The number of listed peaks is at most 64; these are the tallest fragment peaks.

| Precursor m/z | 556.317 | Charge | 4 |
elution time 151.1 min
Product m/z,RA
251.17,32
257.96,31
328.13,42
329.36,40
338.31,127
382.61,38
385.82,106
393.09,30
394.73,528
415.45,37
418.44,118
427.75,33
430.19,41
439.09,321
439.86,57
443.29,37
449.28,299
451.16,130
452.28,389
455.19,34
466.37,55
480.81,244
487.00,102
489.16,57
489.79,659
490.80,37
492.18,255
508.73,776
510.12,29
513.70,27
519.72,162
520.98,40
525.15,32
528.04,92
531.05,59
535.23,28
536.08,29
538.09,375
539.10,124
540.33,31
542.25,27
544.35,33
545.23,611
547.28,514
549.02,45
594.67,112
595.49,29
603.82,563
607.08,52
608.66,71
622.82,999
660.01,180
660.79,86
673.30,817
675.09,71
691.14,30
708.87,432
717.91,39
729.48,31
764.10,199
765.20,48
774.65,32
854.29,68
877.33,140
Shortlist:
1) (+304.21)-ISSGDLTEVIDIHSK(+304.21)	almost certain, 99%
Mods: a TMTpro tag on the N-terminus and a TMTpro tag on K15
Calculated monoisotopic mass: 2221.2451 Da
Explained intensity: 68%
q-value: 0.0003
Explained peaks:
  338.31 y3^2+
  394.73 y4^2+
  449.28 y9^3+
  451.16 y1
  452.28 y5^2+
  487.00 y10^3+ or b2-H2O
  489.79 b7^2+
  508.73 y6^2+
  538.09 y2
  539.10 y2 M+1
  545.23 b8-H2O^2+
  594.67 b9-H2O^2+
  603.82 b9^2+
  622.82 y8^2+
  673.30 y9^2+
  708.87 b11-H2O^2+
  764.10 b5
  765.20 b5 M+1
  877.33 b6

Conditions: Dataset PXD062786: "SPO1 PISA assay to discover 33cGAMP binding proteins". The sample is from Bacillus phage SPO1. Sample details: material: phage-infected cell lysate; extract: soluble protein after heat treatment (PISA); multiplexed conditions: buffer control, 3′3′-cGAMP 200 µM, 3′3′-cGG 200 µM; heat gradient 48–58 °C. Protease: trypsin. Peptides were fragmented with CID and the spectra were recorded on Orbitrap Eclipse. Fragment masses are of low resolution, good to about 0.5 m/z.